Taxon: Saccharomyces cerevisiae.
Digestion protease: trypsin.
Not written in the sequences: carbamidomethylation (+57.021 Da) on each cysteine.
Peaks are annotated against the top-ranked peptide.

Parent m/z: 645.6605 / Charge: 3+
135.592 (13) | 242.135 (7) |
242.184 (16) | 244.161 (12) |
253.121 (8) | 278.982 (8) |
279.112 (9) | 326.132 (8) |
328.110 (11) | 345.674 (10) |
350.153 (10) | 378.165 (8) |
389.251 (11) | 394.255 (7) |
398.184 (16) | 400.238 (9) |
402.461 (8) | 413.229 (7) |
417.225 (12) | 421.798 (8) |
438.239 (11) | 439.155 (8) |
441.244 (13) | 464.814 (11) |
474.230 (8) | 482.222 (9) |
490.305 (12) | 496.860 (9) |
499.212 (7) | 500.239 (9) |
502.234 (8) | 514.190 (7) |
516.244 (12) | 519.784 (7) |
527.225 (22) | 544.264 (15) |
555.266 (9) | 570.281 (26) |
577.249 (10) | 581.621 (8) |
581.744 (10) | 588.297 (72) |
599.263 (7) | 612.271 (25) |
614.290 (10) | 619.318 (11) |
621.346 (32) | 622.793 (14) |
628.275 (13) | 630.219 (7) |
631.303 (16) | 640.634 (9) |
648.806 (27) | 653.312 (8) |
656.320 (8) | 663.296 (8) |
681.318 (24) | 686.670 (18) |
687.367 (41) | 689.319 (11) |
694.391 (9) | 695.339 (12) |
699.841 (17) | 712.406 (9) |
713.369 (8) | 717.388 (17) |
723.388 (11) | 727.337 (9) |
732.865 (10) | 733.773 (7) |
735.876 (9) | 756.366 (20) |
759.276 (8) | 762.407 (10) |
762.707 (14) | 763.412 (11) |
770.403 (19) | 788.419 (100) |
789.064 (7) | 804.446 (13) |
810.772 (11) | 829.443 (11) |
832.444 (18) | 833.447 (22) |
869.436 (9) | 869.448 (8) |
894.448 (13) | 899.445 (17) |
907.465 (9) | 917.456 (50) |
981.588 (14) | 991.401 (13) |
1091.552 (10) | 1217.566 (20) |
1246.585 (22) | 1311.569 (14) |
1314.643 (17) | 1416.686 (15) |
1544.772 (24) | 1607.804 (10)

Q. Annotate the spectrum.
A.
244.161,y2
588.297,y5
687.367,y6
788.419,y7
917.456,y8
1217.566,y10
1314.643,y11
279.112,b2
621.346,b5
832.444,b7
570.281,y5-H2O
770.403,y7-H2O
899.445,y8-H2O
648.806,y11-H2O 2+
699.841,y12-NH3 2+
804.446,a7
398.184,int(PNW)
441.244,int(KTPN)
490.305,int(FLKT)
516.244,int(WETV)
527.225,int(PNWE)
628.275,int(PNWET)
727.337,int(PNWETV)

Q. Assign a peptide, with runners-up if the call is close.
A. MFLKTPNWETVNETPK, probability 0.99

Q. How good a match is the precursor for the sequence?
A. Using the theoretical m/z of 645.6609, one obtains an error of -0.6 ppm.